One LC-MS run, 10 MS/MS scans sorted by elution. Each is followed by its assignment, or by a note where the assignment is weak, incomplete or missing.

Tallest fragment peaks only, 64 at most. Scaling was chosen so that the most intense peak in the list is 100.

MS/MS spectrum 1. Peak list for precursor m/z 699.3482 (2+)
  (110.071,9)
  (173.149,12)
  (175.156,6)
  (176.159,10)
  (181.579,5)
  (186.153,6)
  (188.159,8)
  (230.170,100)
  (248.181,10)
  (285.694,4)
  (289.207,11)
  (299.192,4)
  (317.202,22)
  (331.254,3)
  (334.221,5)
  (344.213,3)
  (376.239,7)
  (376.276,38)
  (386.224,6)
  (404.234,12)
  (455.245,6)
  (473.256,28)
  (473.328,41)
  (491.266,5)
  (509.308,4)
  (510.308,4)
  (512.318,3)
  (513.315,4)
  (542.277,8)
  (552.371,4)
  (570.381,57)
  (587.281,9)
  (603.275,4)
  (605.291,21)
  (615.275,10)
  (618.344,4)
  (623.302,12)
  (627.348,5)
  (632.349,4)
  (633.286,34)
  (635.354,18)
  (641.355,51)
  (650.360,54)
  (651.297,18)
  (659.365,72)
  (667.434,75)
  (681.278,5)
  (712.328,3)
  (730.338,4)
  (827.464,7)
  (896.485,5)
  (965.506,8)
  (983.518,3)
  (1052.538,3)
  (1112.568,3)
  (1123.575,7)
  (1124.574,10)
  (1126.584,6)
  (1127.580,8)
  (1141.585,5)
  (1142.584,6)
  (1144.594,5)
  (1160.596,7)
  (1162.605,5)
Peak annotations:
376.28 → y1
473.33 → y2
570.38 → y3
667.43 → y4
334.22 → y4^2
827.46 → y5
317.20 → b1
404.23 → b2
552.37 → y3-H2O
896.49 → y6-H3PO4
983.52 → y7-H3PO4
386.22 → b2-H2O
473.26 → b3-H3PO4
633.29 → b4-H3PO4
730.34 → b5-H3PO4
289.21 → a1
376.24 → a2
650.36 → precursor-H3PO4^2
230.17 → cleaved tag
Suggested sequence: [TMT6plex]-SSS[Phospho]C[Carbamidomethyl]PPPK[TMT6plex] 98%
Formula: C51[13C]8H99N12[15N]2O20PS | Error: -0.6 ppm | From protein: Chloroquine resistance marker protein (PF3D7_1343800, C0H5G6) | Residues: 1644-1651

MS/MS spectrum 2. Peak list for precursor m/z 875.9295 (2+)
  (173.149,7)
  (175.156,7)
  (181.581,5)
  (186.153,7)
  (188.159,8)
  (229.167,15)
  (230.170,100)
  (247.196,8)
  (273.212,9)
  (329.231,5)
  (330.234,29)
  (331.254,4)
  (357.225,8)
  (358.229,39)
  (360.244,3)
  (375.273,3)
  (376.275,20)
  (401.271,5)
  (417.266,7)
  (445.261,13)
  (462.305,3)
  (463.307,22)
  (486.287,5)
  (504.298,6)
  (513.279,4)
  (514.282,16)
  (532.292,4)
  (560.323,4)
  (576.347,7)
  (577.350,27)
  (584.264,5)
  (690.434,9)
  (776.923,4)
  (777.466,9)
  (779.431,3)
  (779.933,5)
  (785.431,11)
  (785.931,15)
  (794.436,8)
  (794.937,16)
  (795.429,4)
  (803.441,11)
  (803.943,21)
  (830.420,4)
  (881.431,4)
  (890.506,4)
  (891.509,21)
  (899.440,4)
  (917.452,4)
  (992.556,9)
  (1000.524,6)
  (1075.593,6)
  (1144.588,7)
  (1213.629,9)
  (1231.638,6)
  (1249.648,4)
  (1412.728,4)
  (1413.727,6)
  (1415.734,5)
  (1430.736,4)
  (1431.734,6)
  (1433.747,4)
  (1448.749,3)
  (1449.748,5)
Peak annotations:
376.28 → y1
463.31 → y2
577.35 → y3
690.43 → y4
777.47 → y5
891.51 → y6
992.56 → y7
358.23 → b1
445.26 → b2
560.32 → y3-NH3
1075.59 → y8-CH4SO
514.28 → b3-H3PO4
330.23 → a1
417.27 → a2
584.26 → a3
230.17 → cleaved tag
Suggested sequence: [TMT6plex]-QSS[Phospho]M[Oxidation]TNSINSK[TMT6plex] 70% / [TMT6plex]-QSSM[Oxidation]T[Phospho]NSINSK[TMT6plex] 25%
Same sequence; the site is what is uncertain.
From protein: Uncharacterized protein (PF3D7_0822900, Q8IB63) | Residues: 985-995

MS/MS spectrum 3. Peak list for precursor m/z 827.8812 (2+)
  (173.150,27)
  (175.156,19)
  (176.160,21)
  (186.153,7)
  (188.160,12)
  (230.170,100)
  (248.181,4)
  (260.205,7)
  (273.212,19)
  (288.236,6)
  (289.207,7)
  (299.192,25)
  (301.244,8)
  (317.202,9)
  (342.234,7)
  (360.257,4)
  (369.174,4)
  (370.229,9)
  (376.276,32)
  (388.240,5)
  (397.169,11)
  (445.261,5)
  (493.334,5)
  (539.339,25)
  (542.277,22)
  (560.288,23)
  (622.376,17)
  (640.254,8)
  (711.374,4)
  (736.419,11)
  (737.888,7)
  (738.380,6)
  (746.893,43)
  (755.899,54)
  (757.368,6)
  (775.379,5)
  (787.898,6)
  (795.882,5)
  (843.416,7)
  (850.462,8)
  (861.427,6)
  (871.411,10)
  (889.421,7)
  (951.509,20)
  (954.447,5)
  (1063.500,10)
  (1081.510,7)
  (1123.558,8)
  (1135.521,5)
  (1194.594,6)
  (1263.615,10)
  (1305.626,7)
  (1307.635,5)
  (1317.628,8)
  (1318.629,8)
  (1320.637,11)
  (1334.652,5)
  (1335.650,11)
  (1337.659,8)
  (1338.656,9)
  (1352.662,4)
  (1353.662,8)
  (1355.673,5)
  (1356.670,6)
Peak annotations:
376.28 → y1
539.34 → y2
317.20 → b1
388.24 → b2
445.26 → b3
560.29 → b4
622.38 → y3-CH4SO
736.42 → y4-CH4SO
850.46 → y5-CH4SO
370.23 → b2-H2O
542.28 → b4-H2O
757.37 → b6-H3PO4
871.41 → b7-H3PO4
289.21 → a1
795.88 → precursor-CH4SO^2
230.17 → cleaved tag
Suggested sequence: [TMT6plex]-SAGDT[Phospho]NNM[Oxidation]YK[TMT6plex] 70% / [TMT6plex]-SAGDTNNM[Oxidation]Y[Phospho]K[TMT6plex] 15% / [TMT6plex]-S[Phospho]AGDTNNM[Oxidation]YK[TMT6plex] 10%
Same sequence; the site is what is uncertain.
From protein: V-type proton ATPase subunit a, putative (PF3D7_0806800, Q8IAQ8) | Residues: 256-265

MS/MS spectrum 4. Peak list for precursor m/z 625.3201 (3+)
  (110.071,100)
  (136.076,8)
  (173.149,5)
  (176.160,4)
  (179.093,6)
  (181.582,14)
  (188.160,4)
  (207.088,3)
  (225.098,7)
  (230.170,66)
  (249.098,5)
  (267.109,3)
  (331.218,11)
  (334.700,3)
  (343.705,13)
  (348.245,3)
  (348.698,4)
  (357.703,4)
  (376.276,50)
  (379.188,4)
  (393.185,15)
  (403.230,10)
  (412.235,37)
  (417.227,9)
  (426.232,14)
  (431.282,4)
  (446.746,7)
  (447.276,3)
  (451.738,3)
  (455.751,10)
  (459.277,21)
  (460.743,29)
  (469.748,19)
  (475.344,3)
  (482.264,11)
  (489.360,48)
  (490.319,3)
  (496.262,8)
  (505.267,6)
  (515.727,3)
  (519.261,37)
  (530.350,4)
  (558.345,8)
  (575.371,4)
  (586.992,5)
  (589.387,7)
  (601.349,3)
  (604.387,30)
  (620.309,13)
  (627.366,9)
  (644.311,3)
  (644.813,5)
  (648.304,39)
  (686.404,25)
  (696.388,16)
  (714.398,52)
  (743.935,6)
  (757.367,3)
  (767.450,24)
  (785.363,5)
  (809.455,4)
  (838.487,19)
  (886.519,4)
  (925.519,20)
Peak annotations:
376.28 → y1
489.36 → y2
604.39 → y3
767.45 → y4
838.49 → y5
925.52 → y6
331.22 → b1
459.28 → b2
558.35 → b3
627.37 → b4-H3PO4
714.40 → b5-H3PO4
426.23 → b6-H3PO4^2
469.75 → b7-H3PO4^2
505.27 → b8-H3PO4^2
644.31 → b10-H3PO4^2
431.28 → a2
530.35 → a3
207.09 → SH-H2O internal
225.10 → SH internal
110.07 → imm(H)
136.08 → imm(Y)
230.17 → cleaved tag
644.81 → b10-H3PO4^2 iso1
Suggested sequence: [TMT6plex]-TQVS[Phospho]SHSAYDLK[TMT6plex] 85% / [TMT6plex]-TQVSS[Phospho]HSAYDLK[TMT6plex] 15%
Same sequence; the site is what is uncertain.
Formula: C73[13C]8H131N18[15N]2O28P | Error: -0.2 ppm | From protein: Trophozoite stage antigen (PF3D7_0318700, Q9NDU5) | Residues: 37-48

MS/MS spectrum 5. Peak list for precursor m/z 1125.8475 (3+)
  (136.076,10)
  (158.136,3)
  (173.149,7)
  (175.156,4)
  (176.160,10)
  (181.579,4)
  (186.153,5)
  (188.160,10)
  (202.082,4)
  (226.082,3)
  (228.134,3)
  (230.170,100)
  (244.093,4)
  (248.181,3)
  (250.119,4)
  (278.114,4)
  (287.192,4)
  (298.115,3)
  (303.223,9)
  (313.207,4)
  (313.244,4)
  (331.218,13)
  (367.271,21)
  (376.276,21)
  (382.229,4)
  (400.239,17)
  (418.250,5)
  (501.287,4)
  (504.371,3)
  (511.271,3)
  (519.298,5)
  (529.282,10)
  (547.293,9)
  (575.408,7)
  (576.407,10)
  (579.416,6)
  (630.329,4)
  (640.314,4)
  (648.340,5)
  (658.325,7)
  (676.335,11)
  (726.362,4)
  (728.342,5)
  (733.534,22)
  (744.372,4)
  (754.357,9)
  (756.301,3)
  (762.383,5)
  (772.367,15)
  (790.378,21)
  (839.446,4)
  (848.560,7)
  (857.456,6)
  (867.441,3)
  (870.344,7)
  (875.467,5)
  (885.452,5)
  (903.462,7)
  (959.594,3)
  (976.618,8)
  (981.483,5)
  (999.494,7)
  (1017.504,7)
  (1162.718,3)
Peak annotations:
376.28 → y1
733.53 → y2
367.27 → y2^2
848.56 → y3
976.62 → y4
1162.72 → y6
331.22 → b1
418.25 → b2
547.29 → b3
676.34 → b4
790.38 → b5
903.46 → b6
1017.50 → b7
959.59 → y4-NH3
400.24 → b2-H2O
529.28 → b3-H2O
658.33 → b4-H2O
772.37 → b5-H2O
885.45 → b6-H2O
999.49 → b7-H2O
303.22 → a1
519.30 → a3
648.34 → a4
762.38 → a5
875.47 → a6
202.08 → NS internal
226.08 → EN-H2O internal
228.13 → NI internal
244.09 → EN internal
250.12 → NY-CO internal
278.11 → NY internal
136.08 → imm(Y)
230.17 → cleaved tag
Suggested sequence: [TMT6plex]-TSEENINYNS[Phospho]NNS[Phospho]NENSVQDK[TMT6plex]K[TMT6plex] 40% / [TMT6plex]-TSEENINY[Phospho]NSNNS[Phospho]NENSVQDK[TMT6plex]K[TMT6plex] 25% / [TMT6plex]-TSEENINY[Phospho]NS[Phospho]NNSNENSVQDK[TMT6plex]K[TMT6plex] 20%
Same sequence; the site is what is uncertain.
From protein: RNA-binding protein musashi, putative (PF3D7_0916700, Q8I2Y5) | Residues: 2-23

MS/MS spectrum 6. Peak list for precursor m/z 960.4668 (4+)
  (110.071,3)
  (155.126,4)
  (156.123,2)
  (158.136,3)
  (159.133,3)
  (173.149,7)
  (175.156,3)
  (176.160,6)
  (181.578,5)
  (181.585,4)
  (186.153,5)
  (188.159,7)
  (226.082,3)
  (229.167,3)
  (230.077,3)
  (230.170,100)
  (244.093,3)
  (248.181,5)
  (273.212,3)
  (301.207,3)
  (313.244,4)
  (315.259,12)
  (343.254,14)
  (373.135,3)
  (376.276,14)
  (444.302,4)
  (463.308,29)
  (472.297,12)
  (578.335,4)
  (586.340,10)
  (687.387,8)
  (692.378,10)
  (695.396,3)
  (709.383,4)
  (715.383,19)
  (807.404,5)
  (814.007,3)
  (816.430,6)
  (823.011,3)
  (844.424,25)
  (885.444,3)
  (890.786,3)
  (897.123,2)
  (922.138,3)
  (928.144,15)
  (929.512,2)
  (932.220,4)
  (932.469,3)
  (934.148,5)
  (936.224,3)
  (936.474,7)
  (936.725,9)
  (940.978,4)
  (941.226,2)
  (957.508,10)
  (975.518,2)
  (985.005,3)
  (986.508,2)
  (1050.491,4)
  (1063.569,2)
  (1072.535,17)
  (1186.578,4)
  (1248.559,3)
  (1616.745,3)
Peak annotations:
376.28 → y1
463.31 → y2
578.34 → y3
692.38 → y4
807.40 → y5
1050.49 → y7
343.25 → b1
472.30 → b2
586.34 → b3
715.38 → b4
844.42 → b5
957.51 → b6
1248.56 → y9-H3PO4
1063.57 → y12-H3PO4^2
315.26 → a1
444.30 → a2
687.39 → a4
816.43 → a5
929.51 → a6
373.14 → ENE internal
230.17 → cleaved tag
Suggested sequence: [TMT6plex]-IENEELNNVESDK[TMT6plex]YK[TMT6plex]S[Phospho]ENEDNDSK[TMT6plex] 85%
Formula: C147[13C]16H261N36[15N]4O63P | Error: -5.8 ppm

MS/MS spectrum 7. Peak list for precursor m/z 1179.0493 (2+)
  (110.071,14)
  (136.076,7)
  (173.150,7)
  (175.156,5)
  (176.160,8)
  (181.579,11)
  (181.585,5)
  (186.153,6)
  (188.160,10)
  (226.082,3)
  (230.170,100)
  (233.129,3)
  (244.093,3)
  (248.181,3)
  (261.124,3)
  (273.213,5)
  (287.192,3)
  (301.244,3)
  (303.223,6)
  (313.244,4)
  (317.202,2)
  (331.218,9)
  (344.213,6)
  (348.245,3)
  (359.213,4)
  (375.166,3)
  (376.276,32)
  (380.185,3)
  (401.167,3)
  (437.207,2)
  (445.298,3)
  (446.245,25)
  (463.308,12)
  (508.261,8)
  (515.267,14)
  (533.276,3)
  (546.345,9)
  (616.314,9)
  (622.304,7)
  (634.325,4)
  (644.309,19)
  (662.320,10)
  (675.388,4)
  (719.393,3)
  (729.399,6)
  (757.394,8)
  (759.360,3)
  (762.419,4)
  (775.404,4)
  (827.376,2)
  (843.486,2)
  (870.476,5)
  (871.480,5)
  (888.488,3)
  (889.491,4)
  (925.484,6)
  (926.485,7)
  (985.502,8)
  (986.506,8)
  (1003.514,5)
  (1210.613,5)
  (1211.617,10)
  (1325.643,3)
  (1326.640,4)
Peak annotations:
376.28 → y1
463.31 → y2
331.22 → b1
446.25 → b2
533.28 → b3
662.32 → b4
775.40 → b5
888.49 → b6
1003.51 → b7
445.30 → y2-H2O
546.35 → y3-CH4SO
675.39 → y4-CH4SO
762.42 → y5-CH4SO
515.27 → b3-H2O
644.31 → b4-H2O
757.39 → b5-H2O
870.48 → b6-H2O
985.50 → b7-H2O
303.22 → a1
634.33 → a4
401.17 → DGLD internal
136.08 → imm(Y)
230.17 → cleaved tag
871.48 → b6-H2O iso1
986.51 → b7-H2O iso1
Suggested sequence: [TMT6plex]-TDSEILDGLDY[Phospho]SEM[Oxidation]SK[TMT6plex] 45% / [TMT6plex]-TDSEILDGLDYS[Phospho]EM[Oxidation]SK[TMT6plex] 45% / [TMT6plex]-TDSEILDGLDYSEM[Oxidation]S[Phospho]K[TMT6plex] 5%
Same sequence; the site is what is uncertain.
From protein: cAMP-dependent protein kinase regulatory subunit (PF3D7_1223100, Q7KQK0) | Residues: 81-96

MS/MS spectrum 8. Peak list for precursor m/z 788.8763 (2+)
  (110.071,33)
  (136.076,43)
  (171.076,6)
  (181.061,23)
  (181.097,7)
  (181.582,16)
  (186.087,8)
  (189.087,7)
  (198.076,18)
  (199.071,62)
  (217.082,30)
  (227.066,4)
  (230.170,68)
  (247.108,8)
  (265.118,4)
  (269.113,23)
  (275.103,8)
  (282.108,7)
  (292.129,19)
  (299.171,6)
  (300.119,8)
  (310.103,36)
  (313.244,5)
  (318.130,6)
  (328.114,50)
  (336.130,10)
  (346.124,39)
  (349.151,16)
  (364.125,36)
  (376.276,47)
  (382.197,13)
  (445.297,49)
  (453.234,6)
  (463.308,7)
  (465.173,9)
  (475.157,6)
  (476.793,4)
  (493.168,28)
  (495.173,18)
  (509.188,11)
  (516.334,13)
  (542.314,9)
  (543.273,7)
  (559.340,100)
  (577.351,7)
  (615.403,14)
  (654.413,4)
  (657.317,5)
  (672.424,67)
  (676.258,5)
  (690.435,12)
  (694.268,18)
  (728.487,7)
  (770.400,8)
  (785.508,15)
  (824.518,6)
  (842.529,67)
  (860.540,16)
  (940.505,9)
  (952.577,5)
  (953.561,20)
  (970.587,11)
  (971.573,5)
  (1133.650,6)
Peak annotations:
376.28 → y1
543.27 → y2
657.32 → y3
770.40 → y4
940.51 → y6
217.08 → b2
346.12 → b3
509.19 → b4
694.27 → b6
445.30 → y2-H3PO4
559.34 → y3-H3PO4
672.42 → y4-H3PO4
785.51 → y5-H3PO4
842.53 → y6-H3PO4
970.59 → y7-H3PO4
1133.65 → y8-H3PO4
199.07 → b2-H2O
328.11 → b3-H2O
676.26 → b6-H2O
189.09 → a2
318.13 → a3
186.09 → QG internal
292.13 → YQ internal
299.17 → QGL internal
349.15 → YQG internal
136.08 → imm(Y)
230.17 → cleaved tag
Suggested sequence: [Acetyl]-SSEYQGLLNS[Phospho]K[TMT6plex] 99%
Formula: C62[13C]4H107N15[15N]O26P | Error: -0.3 ppm | From protein: COPI associated protein (PF3D7_1409400, Q8IM01) | Residues: 2-12

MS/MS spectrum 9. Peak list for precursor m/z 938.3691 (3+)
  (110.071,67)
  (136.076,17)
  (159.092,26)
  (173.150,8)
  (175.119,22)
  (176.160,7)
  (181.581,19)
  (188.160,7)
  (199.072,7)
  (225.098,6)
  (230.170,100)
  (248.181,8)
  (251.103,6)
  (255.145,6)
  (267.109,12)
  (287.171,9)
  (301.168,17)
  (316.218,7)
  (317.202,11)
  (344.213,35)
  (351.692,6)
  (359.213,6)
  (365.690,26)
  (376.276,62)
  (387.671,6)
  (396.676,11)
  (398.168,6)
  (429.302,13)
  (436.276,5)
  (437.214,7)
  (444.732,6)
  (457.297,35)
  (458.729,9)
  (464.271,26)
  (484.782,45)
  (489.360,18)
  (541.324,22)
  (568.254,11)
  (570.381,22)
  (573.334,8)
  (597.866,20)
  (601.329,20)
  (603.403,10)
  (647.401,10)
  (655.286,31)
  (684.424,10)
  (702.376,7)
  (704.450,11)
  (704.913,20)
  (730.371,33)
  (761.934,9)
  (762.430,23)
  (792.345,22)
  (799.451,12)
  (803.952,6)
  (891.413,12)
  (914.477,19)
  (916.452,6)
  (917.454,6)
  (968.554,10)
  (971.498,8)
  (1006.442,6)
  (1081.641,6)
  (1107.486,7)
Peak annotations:
175.12 → y1
437.21 → y3
568.25 → y4
655.29 → y5
792.35 → y6
396.68 → y6^2
891.41 → y7
1006.44 → y8
1107.49 → y9
344.21 → b1
457.30 → b2
570.38 → b3
684.42 → b4
799.45 → b5
914.48 → b6
971.50 → b7
387.67 → y6-H2O^2
316.22 → a1
429.30 → a2
110.07 → imm(H)
230.17 → cleaved tag
Suggested sequence: [TMT6plex]-NILNDDGS[Phospho]S[Phospho]DGNDTDVHSMFDR 98%
Formula: C104[13C]4H168N31[15N]O50P2S | Error: -1.2 ppm | From protein: cAMP-dependent protein kinase regulatory subunit (PF3D7_1223100, Q7KQK0) | Residues: 106-127

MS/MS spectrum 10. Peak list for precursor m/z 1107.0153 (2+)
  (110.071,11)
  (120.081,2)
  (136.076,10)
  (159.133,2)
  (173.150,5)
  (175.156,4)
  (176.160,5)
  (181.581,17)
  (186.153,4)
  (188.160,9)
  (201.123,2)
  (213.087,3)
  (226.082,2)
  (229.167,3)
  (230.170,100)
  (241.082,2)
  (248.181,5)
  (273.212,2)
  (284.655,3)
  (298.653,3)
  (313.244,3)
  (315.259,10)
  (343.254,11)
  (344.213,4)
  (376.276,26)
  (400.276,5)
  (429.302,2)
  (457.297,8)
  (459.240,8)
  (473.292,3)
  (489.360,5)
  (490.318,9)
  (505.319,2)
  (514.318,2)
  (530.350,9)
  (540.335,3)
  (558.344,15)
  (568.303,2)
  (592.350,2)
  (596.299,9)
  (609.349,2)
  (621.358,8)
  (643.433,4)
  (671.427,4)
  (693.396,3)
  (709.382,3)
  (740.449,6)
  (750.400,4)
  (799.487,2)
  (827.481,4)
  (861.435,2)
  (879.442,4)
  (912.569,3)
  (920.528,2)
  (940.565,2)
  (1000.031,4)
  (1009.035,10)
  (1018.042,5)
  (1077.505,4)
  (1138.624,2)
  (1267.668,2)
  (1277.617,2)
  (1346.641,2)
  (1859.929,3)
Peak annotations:
376.28 → y1
490.32 → y2
621.36 → y3
750.40 → y4
879.44 → y5
343.25 → b1
400.28 → b2
457.30 → b3
558.34 → b4
671.43 → b5
473.29 → y2-NH3
861.44 → y5-H2O
1077.51 → y7-H3PO4
1277.62 → y9-H3PO4
540.34 → b4-H2O
740.45 → b6-H3PO4
827.48 → b7-H3PO4
940.57 → b8-H3PO4
315.26 → a1
429.30 → a3
530.35 → a4
643.43 → a5
230.17 → cleaved tag
Suggested sequence: [TMT6plex]-LGGTIS[Phospho]SIS[Phospho]EEEMNK[TMT6plex] 95%
Formula: C81[13C]8H153N19[15N]2O37P2S | Error: +0.9 ppm | From protein: Ubiquitin regulatory protein, putative (PF3D7_0808300, Q8IAS1) | Residues: 132-146

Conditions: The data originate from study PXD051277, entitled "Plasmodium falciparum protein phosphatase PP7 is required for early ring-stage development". Derived from Plasmodium falciparum 3D7. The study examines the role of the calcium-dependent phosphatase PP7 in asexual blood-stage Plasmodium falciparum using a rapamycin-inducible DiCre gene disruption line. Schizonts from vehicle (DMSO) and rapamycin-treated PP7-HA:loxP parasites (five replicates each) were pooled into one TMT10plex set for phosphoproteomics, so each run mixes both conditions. Recorded for this sample: strain: 3D7 DiCre PP7-HA:loxP; material: schizonts (saponin-lysed parasite pellet); medium: RPMI 1640 with Albumax II in human erythrocytes; extract: SMOAC phosphopeptide enrichment, basic reversed-phase fractionation; tmt channels: vehicle (DMSO) vs rapamycin-induced PP7 disruption, 5 each; fraction: fraction 4. The digest was prepared with trypsin. Run on Orbitrap Eclipse, fragmented with HCD.